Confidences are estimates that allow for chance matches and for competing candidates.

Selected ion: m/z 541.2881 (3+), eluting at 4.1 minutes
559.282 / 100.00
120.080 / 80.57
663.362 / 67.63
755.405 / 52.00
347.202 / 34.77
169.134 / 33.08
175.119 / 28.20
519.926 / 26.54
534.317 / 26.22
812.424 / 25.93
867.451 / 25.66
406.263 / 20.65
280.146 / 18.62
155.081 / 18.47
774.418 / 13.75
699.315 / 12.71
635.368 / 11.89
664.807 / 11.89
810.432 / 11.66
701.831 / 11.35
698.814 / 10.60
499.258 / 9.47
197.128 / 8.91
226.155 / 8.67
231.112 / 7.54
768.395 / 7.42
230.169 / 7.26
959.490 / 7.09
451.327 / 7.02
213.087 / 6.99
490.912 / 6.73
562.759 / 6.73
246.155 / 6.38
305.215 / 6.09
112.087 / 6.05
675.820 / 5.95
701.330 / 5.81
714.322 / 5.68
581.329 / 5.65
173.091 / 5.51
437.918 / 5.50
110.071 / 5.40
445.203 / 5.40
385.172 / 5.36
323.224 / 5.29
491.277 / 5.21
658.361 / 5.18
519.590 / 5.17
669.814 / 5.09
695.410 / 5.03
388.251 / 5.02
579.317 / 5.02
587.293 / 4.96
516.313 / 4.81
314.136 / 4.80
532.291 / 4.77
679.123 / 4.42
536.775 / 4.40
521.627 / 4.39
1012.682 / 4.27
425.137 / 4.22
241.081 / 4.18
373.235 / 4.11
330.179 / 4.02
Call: (+304.21)-TQEFGPVPDTAR
Confidence in the match: confident
Mods: a TMTpro tag on the N-terminus
Mass error: -0.5 ppm
Cleavages seen: 10 of 11
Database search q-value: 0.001
Organism: Homo sapiens
Specificity: one end was not made by the enzyme
Stretches of unproven order: P8-D9
Identified fragments:
559.282 / 100.00 y5
120.080 / 80.57 imm. F
663.362 / 67.63 b3
755.405 / 52.00 y7
347.202 / 34.77 y3
169.134 / 33.08 int. PV-CO
175.119 / 28.20 y1
519.926 / 26.54 unknown
534.317 / 26.22 b2
812.424 / 25.93 y8
867.451 / 25.66 b5
406.263 / 20.65 b1
280.146 / 18.62 y5++
155.081 / 18.47 int. GP
774.418 / 13.75 unknown
699.315 / 12.71 unknown
635.368 / 11.89 a3
664.807 / 11.89 unknown
810.432 / 11.66 b4
701.831 / 11.35 unknown
698.814 / 10.60 unknown
499.258 / 9.47 unknown
197.128 / 8.91 int. PV
226.155 / 8.67 unknown
231.112 / 7.54 unknown
768.395 / 7.42 unknown
230.169 / 7.26 unknown
959.490 / 7.09 y9
451.327 / 7.02 unknown
213.087 / 6.99 int. PD
490.912 / 6.73 unknown
562.759 / 6.73 unknown
246.155 / 6.38 y2
305.215 / 6.09 whole tag
112.087 / 6.05 imm. R-NH3
675.820 / 5.95 unknown
701.330 / 5.81 unknown
714.322 / 5.68 unknown
581.329 / 5.65 unknown
173.091 / 5.51 int. TA
437.918 / 5.50 unknown
110.071 / 5.40 unknown
445.203 / 5.40 y4-NH3
385.172 / 5.36 int. PDTA
323.224 / 5.29 unknown
491.277 / 5.21 unknown
658.361 / 5.18 y6
519.590 / 5.17 unknown
669.814 / 5.09 unknown
695.410 / 5.03 unknown
388.251 / 5.02 unknown
579.317 / 5.02 unknown
587.293 / 4.96 unknown
516.313 / 4.81 b2-H2O
314.136 / 4.80 int. PDT
532.291 / 4.77 unknown
679.123 / 4.42 unknown
536.775 / 4.40 unknown
521.627 / 4.39 unknown
1012.682 / 4.27 unknown
425.137 / 4.22 unknown
241.081 / 4.18 unknown
373.235 / 4.11 unknown
330.179 / 4.02 y3-NH3

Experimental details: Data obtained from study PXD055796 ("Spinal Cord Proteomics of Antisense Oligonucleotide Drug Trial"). Taxon: Homo sapiens. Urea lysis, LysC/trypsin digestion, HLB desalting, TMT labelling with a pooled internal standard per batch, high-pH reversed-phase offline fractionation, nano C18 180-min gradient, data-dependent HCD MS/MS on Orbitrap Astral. Recorded for this sample: run type: fraction series; material: spinal cord tissue; extract: high-pH reversed-phase peptide fraction; fraction: 54. Protease: trypsin. Tandem mass spectra were obtained on Orbitrap Astral by means of HCD fragmentation.